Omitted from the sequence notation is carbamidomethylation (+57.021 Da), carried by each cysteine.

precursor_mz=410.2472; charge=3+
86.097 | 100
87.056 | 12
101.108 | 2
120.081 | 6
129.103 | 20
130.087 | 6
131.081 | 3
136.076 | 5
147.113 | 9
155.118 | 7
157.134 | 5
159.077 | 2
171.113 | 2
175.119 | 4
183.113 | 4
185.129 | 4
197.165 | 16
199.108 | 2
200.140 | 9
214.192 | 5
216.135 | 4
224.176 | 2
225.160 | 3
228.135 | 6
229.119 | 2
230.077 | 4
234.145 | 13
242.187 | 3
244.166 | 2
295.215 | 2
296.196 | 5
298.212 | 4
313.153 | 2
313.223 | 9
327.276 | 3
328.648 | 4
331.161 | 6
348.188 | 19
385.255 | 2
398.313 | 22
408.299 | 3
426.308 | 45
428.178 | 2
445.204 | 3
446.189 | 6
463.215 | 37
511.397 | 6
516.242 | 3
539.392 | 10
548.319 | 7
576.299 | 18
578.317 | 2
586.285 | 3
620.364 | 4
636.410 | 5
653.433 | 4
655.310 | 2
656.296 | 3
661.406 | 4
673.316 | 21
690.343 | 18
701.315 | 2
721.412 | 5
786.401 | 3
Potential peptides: {"KIAIINIDNSK": "confident, 99%"}
PTMs: none
Elemental formula: C54H97N15O17
Mass error: +0.9 ppm
Explained intensity: 82%
Backbone bonds with an ion: 9 of 10
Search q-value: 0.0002
Protein: Dipeptidyl peptidase IV (PBR_2849, D8DT96)
Precursor neutral mass: 1227.720 Da
Fragment assignments: 86.10 is L/I immonium | 87.06 is N immonium | 101.11 is a1 | 129.10 is y1-18 | 130.09 is y1-17 | 147.11 is y1 | 157.13 is int. IA-28 | 185.13 is int. IA | 200.14 is int. IN-28 | 214.19 is a2 | 216.14 is y2-18 | 224.18 is b2-18 | 225.16 is b2-17 | 228.14 is int. IN | 229.12 is int. ID | 230.08 is int. DN | 234.15 is y2 | 242.19 is b2 | 295.22 is b3-18 | 296.20 is b3-17 | 298.21 is int. IAI | 313.22 is b3 | 331.16 is y3-17 | 348.19 is y3 | 398.31 is a4 | 408.30 is b4-18 | 426.31 is b4 | 445.20 is y4-18 | 446.19 is y4-17 | 463.22 is y4 | 511.40 is a5 | 539.39 is b5 | 576.30 is y5 | 636.41 is b6-17 | 653.43 is b6 | 673.32 is y6-17 | 690.34 is y6 | 786.40 is y7-17

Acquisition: Sample species: Segatella baroniae B14. Recorded for this sample: strain: B14; material: cells; medium: M2-B. The digestion used trypsin. Note that the data were acquired on Q Exactive HF with HCD fragmentation.